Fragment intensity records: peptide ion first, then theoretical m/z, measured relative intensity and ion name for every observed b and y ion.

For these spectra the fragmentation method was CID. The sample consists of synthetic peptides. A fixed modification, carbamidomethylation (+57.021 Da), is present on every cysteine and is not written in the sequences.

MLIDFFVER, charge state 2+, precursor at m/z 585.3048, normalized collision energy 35
175.119 3 y1
245.132 38 b2
304.162 8 y2
349.187 1 y5++
358.216 16 b3
403.230 16 y3
463.243 22 y7++
473.243 48 b4
519.785 10 y8++
550.298 46 y4
620.311 13 b5
697.367 77 y5
767.380 10 b6
812.394 84 y6
866.448 4 b7
925.478 100 y7
995.491 5 b8
1038.562 8 y8

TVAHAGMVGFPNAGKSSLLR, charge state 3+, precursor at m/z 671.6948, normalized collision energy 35
201.123 1 b2
201.147 1 y3++
269.143 1 b6++
272.160 2 b3
288.179 2 y5++
288.203 2 y2
352.227 1 y6++
380.737 1 y7++
384.197 1 b8++
401.287 1 y3
409.219 8 b4
416.256 3 y8++
473.277 2 y9++
480.257 17 b5
486.242 3 b10++
488.319 6 y4
521.804 61 y10++
534.768 3 b11++
537.278 4 b6
575.351 20 y5
591.790 5 b12++
595.338 12 y11++
627.308 15 b13++
655.819 3 b14++
703.446 6 y6
719.867 1 b15++
738.903 13 y14++
760.468 16 y7
763.383 3 b16++
767.387 100 b8
767.414 100 y15++
802.932 75 y16++
806.899 1 b17++
824.408 12 b9
831.505 8 y8
863.441 1 b18++
871.462 19 y17++
906.981 42 y18++
919.983 3 b19++
945.548 7 y9
956.515 2 y19++
971.477 34 b10
1042.600 22 y10
1068.530 3 b11
1182.572 1 b12
1189.669 1 y11
1246.690 3 y12
1253.609 2 b13
1310.631 1 b14
1345.759 1 y13
1476.799 1 y14
1604.858 1 y16

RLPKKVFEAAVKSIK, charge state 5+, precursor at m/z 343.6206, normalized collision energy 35
147.113 38 y1
159.113 2 y4+++
165.785 1 b4+++
174.118 21 y3++
184.126 1 b3++
192.136 1 y5+++
208.483 1 b5+++
215.815 2 y6+++
238.166 7 y4++
239.494 2 y7+++
248.174 3 b4++
260.197 27 y2
270.192 30 b2
287.700 12 y5++
290.529 13 b7+++
312.221 19 b5++
323.218 23 y6++
331.531 13 y9+++
333.543 19 b8+++
347.229 13 y3
357.222 41 b9+++
358.737 41 y7++
361.755 30 b6++
364.553 17 y10+++
367.245 3 b3
407.252 9 y11+++
413.924 27 b11+++
423.258 11 y8++
435.290 7 b7++
449.950 15 y12+++
475.324 17 y4
482.301 13 y13+++
485.633 7 b13+++
495.340 9 b4
496.792 7 y9++
499.811 20 b8++
523.328 1 b14+++
535.329 20 b9++
546.327 2 y10++
570.848 100 b10++
574.392 7 y5
610.374 2 y11++
620.382 56 b11++
623.435 2 b5
645.429 3 y6
674.422 1 y12++
684.430 1 b12++
716.466 1 y7
722.504 1 b6
869.572 1 b7

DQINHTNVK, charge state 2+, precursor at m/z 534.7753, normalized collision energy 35
231.140 8 y4++
244.093 75 b2
246.181 12 y2
304.643 9 b5++
355.167 3 b6++
356.690 11 y6++
357.177 27 b3
360.224 22 y3
412.188 6 b7++
413.233 46 y7++
461.272 70 y4
471.220 31 b4
477.262 96 y8++
598.331 41 y5
608.279 34 b5
709.326 15 b6
712.374 100 y6
823.369 17 b7
825.458 78 y7
922.438 52 b8
953.516 1 y8

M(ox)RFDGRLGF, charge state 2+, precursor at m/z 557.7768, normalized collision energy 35
166.086 15 y1
223.108 6 y2
275.161 1 y5++
304.144 2 b2
312.134 1 b5++
336.192 3 y3
390.185 10 b6++
406.208 2 y7++
446.727 2 b7++
451.212 3 b3
475.237 71 b8++
484.259 74 y8++
492.293 2 y4
549.314 100 y5
566.239 27 b4
623.261 12 b5
664.341 5 y6
779.362 1 b6
811.410 14 y7
892.446 1 b7
949.467 32 b8
967.511 1 y8

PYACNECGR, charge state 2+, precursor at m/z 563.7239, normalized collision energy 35
175.119 2 y1
232.140 6 y2
261.110 29 y4++
261.123 29 b2
318.132 1 y5++
332.160 15 b3
392.171 17 y3
398.147 2 y6++
433.666 4 y7++
492.191 8 b4
515.197 16 y8++
521.214 14 y4
606.234 4 b5
635.257 17 y5
735.277 5 b6
795.287 38 y6
866.324 100 y7
895.307 2 b7
952.329 1 b8
1029.388 13 y8

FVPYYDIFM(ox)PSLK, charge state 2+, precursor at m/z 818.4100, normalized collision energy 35
247.144 2 b2
260.197 1 y2
344.197 1 b3
347.229 1 y3
426.238 2 y7++
444.282 28 y4
483.752 1 y8++
507.260 1 b4
565.284 1 y9++
591.317 14 y5
646.815 1 y10++
670.324 6 b5
695.342 100 y11++
738.385 28 y6
744.876 3 y12++
785.350 3 b6
851.470 10 y7
898.435 9 b7
966.496 20 y8
1045.503 8 b8
1129.560 27 y9
1192.538 22 b9
1289.591 1 b10
1292.623 4 y10
1376.623 1 b11
1389.676 32 y11
1488.744 1 y12
1489.707 3 b12